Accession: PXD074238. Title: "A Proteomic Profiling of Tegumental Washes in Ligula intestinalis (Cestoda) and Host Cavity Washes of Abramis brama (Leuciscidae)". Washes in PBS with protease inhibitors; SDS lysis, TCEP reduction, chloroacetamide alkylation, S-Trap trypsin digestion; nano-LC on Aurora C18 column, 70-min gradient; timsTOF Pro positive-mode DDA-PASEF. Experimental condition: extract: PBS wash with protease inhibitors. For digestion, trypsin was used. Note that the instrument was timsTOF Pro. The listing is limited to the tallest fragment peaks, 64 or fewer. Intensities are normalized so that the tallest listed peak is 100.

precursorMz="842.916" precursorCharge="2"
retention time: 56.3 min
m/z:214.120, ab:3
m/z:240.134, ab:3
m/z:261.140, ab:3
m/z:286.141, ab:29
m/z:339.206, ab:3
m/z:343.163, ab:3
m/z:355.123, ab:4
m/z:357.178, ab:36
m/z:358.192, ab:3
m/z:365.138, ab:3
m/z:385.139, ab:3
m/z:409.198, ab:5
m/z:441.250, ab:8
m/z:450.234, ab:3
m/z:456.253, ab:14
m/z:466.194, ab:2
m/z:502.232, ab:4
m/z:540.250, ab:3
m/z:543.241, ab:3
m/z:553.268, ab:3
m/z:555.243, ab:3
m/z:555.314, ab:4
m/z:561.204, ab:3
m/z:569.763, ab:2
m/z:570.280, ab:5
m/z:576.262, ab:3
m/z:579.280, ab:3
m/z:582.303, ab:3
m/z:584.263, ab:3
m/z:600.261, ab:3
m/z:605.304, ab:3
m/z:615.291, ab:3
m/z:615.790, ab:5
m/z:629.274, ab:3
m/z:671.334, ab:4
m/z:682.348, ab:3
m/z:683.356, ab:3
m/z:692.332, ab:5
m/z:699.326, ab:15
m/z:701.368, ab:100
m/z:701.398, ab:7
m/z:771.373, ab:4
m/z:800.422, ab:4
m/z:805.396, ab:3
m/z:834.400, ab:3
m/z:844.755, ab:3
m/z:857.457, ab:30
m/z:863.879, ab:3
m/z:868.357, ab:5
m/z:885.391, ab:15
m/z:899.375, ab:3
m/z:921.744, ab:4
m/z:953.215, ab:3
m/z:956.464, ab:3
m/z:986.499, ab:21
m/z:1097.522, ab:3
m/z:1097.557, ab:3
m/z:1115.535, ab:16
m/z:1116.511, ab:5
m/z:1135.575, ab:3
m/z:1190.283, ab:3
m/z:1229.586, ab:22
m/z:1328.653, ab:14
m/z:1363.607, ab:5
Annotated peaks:
| m/z | ion |
|---|---|
| 214.120 | internal VN |
| 286.141 | b3 |
| 343.163 | internal VNE |
| 357.178 | b4 |
| 441.250 | y3 |
| 456.253 | b5 |
| 553.268 | b6-17 |
| 570.280 | b6 |
| 615.291 | y10^2+ |
| 615.790 | y10^2+ 13C |
| 671.334 | a7 |
| 699.326 | b7 |
| 701.368 | y5 |
| 800.422 | y6 |
| 834.400 | p-17^2+ |
| 857.457 | y7 |
| 868.357 | b9-17 |
| 885.391 | b9 |
| 986.499 | y8 |
| 1097.522 | y9-18 |
| 1115.535 | y9 |
| 1229.586 | y10 |
| 1328.653 | y11 |
ID: DAVAVNEEGVPYFFK
P(correct): 99%
Modified residues: none | Molecular formula: C79H113N17O24 | Intensity explained: 73% | Backbone bonds with an ion: 9 of 14 | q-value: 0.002 | Precursor neutral mass: 1683.817 Da | Residues the ladder does not order: D1-V3, P11-Y12, F13-K15